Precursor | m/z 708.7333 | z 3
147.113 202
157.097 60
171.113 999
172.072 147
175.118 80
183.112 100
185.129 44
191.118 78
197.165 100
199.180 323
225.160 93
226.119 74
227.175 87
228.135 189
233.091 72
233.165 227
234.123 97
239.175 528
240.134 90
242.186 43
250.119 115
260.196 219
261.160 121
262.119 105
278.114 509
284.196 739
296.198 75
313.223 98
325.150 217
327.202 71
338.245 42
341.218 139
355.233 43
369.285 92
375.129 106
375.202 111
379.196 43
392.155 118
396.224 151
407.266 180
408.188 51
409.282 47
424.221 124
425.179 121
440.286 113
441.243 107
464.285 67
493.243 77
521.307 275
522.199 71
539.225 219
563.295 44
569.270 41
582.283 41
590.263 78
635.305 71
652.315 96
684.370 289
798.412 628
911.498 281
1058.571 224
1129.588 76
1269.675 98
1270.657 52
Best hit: VALIGVGNLGTAFLNYNFIK
Match confidence: about even, 50%
Also possible: VALIGVGNLGTAFLNYNFLK, about even, 50%
These differ only by I and L, which have the same mass.
Explained peaks under the best match:
147.113 202 y1
157.097 60 int GV
171.113 999 b2
172.072 147 int GN
175.118 80 none
183.112 100 none
185.129 44 int AL
191.118 78 none
197.165 100 none
199.180 323 int LI-CO
225.160 93 none
226.119 74 none
227.175 87 int LI
228.135 189 int NL
233.091 72 none
233.165 227 none
234.123 97 int NF-CO
239.175 528 none
240.134 90 none
242.186 43 y2-H2O
250.119 115 int NY-CO
260.196 219 y2
261.160 121 y4 2+
262.119 105 int NF
278.114 509 int NY
284.196 739 b3
296.198 75 none
313.223 98 none
325.150 217 none
327.202 71 int IGVG
338.245 42 none
341.218 139 none
355.233 43 int ALIG
369.285 92 none
375.129 106 none
375.202 111 int FLN
379.196 43 none
392.155 118 int NYN
396.224 151 none
407.266 180 y3
408.188 51 none
409.282 47 none
424.221 124 none
425.179 121 int YNF
440.286 113 none
441.243 107 none
464.285 67 none
493.243 77 none
521.307 275 y4
522.199 71 none
539.225 219 int NYNF
563.295 44 none
569.270 41 none
582.283 41 none
590.263 78 none
635.305 71 none
652.315 96 none
684.370 289 y5
798.412 628 y6
911.498 281 y7
1058.571 224 y8
1129.588 76 y9
1269.675 98 y11-H2O
1270.657 52 y11-NH3

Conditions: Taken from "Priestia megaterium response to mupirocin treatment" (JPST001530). The origin of the sample is Priestia megaterium NBRC 15308 = ATCC 14581. Sample details: strain: NBRC 15308 (ATCC 14581). enzyme=trypsin. The data come from Q Exactive.